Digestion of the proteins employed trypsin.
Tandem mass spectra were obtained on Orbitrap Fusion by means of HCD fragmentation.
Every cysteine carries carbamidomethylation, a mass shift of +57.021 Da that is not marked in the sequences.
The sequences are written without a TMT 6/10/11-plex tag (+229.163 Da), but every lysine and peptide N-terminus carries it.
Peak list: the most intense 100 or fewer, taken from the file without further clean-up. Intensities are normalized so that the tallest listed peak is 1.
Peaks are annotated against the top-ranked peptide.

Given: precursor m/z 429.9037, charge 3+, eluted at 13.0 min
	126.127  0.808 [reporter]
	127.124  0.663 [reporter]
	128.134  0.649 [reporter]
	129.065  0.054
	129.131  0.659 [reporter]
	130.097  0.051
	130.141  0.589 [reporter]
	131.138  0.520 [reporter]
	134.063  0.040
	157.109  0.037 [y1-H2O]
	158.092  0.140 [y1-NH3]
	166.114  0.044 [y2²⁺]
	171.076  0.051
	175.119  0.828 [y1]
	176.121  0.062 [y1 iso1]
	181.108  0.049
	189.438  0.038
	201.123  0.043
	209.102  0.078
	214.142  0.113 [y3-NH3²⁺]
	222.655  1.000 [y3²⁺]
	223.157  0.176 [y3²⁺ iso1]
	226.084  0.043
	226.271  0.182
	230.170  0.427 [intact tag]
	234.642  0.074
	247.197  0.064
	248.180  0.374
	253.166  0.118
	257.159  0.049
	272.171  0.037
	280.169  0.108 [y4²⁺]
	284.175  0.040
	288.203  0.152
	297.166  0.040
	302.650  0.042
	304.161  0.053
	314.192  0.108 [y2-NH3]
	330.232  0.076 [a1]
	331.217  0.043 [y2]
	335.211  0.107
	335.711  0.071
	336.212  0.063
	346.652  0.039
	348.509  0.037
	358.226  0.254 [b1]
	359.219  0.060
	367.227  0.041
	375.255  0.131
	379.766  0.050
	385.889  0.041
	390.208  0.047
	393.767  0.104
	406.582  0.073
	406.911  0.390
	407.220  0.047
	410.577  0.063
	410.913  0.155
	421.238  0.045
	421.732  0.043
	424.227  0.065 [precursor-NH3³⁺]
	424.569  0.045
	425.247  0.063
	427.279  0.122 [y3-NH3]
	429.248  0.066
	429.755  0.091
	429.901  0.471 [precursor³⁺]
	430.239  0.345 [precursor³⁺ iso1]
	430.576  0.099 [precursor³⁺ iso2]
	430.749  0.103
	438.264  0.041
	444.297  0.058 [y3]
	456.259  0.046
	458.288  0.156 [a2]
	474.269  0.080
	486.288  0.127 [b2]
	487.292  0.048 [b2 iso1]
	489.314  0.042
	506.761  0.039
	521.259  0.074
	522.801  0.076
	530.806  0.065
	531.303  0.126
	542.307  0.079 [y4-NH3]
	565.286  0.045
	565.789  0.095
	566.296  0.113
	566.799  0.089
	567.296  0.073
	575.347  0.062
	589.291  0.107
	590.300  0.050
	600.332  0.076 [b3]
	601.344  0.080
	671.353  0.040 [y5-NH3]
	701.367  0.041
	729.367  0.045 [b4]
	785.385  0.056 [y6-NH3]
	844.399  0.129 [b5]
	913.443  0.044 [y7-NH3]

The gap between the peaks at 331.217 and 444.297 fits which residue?
That is a gap of 113.080, so it matches leucine or isoleucine (L/I) (residue mass 113.084).

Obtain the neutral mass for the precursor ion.
The calculation (m/z − 1.00728) × 3 returns 1286.689 Da.

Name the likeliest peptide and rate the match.
1. QQNEDLRR (near certain)

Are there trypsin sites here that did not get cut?
Missed sites: 1, after R7.

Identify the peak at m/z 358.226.
At m/z 358.226: b1, corresponding to the first residue (Q), charge 1+.